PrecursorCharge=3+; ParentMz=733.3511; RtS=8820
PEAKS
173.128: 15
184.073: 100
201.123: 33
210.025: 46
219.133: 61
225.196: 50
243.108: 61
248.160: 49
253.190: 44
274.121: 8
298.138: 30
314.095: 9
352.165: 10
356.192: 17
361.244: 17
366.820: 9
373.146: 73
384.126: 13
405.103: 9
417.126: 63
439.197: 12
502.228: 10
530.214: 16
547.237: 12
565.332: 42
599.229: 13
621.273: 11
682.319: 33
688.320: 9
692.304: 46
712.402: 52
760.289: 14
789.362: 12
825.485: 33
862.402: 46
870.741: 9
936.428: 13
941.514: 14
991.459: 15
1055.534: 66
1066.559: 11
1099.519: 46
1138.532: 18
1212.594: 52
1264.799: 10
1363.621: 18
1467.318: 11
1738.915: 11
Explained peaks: 248.160 -> y2 +TK | 361.244 -> y3 +L | 565.332 -> y5 +GF | 712.402 -> y6 +F | 825.485 -> y7 +L | 1055.534 -> y9 +DD | 243.108 -> b2 +NQ | 356.192 -> b3 +I | 760.289 -> b6 +DEC[Carbamidomethyl] | 1099.519 -> parent 2+ | 352.165 -> int(FGF) | 405.103 -> int(DEC[Carbamidomethyl])
Ranked matches: {"NQIDEC[Carbamidomethyl]VGNLDDLFGFLTK": "99%"}
Modified residues: carbamidomethylation on C6
Chemical formula: C96H148N24O33S
Monoisotopic mass: 2197.0361 Da
Precursor mass error: -2.1 ppm
Explained intensity: 30%
Backbone bonds with an ion: 9 of 18
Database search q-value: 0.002
Protein: Alpha-globin (Q91990)
Peptide ends: one end was not made by the enzyme
Residues the ladder does not order: N1-Q2, D4-C6, V7-L10, G15-F16, T18-K19

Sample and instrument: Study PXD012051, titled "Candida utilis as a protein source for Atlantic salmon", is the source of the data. Source organism: Salmo salar. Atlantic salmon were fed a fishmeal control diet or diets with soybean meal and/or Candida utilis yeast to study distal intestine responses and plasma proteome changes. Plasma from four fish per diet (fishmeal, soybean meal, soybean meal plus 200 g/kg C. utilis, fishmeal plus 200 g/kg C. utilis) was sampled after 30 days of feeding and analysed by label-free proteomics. Sample conditions: material: blood plasma. Proteins were cut into peptides with trypsin. Instrument of acquisition: Q Exactive.